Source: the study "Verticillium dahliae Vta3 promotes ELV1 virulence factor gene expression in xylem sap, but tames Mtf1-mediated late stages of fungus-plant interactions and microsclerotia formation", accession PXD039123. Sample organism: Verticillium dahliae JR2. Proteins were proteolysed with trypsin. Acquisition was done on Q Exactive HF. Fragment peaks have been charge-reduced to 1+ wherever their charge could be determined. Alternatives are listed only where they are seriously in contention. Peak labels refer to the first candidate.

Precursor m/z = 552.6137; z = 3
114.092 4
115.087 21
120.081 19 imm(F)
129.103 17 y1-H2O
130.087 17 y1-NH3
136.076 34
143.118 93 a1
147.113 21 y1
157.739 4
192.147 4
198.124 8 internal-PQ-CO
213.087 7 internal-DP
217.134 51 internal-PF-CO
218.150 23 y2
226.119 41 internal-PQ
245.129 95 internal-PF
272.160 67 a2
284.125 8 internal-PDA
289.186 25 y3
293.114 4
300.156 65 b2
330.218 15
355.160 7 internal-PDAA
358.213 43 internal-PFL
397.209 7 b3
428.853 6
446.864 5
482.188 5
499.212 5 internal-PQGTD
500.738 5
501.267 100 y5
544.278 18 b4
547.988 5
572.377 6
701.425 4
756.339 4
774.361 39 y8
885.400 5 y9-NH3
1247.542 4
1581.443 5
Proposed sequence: (cam)-IEPFLPQGTDPDAAK
Reliability: 70%
Alternative assignments: another sequence or form 30%
Neutral mass: 1654.819 Da